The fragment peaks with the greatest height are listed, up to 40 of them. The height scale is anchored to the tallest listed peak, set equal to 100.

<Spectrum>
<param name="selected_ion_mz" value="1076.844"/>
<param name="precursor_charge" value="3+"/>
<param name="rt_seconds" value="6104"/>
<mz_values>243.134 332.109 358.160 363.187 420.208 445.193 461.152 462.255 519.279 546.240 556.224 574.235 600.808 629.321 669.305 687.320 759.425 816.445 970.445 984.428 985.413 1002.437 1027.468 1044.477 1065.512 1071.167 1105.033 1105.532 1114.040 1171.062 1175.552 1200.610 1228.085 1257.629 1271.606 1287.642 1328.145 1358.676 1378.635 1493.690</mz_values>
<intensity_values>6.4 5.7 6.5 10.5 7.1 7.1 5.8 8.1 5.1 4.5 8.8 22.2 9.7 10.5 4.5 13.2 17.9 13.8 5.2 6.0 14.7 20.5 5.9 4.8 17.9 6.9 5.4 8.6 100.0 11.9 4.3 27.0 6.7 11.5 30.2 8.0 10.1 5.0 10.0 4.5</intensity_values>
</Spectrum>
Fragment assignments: y3 363.187, y4 462.255, y7 759.425, y11 1200.610, y11++ 600.808, y12 1287.642, y13 1358.676, y20++ 1065.512, y21++ 1114.040, y22++ 1171.062, y23++ 1228.085, y24++ 1271.606, y25++ 1328.145, y28++ 1493.690, b2 243.134, b3 358.160, b4 445.193, b5 574.235, b6 687.320, b9 1002.437, y21-H2O++ 1105.033, y21-NH3++ 1105.532, b5-H2O 556.224, b6-H2O 669.305, b9-H2O 984.428, b9-NH3 985.413, a5 546.240, precursor-NH3+++ 1071.167, EDS internal 332.109, EDSE internal 461.152
Ranking:
1) IEDSEISNNPPGSTK(+57.02)EDASPSEQPTVVSEK: 30%
2) IEDSEISNNPPGSTKED(+57.02)ASPSEQPTVVSEK: 20%
3) IEDSEISNNPPGSTKE(+57.02)DASPSEQPTVVSEK: 20%
The doubt is over which residue is modified.
Measured neutral mass: 3227.510 Da

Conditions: Recorded for this sample: organism: Synechococcus; treatment: cyanophage infection. Protein digestion was performed with trypsin. Data were collected with HCD fragmentation on Q Exactive.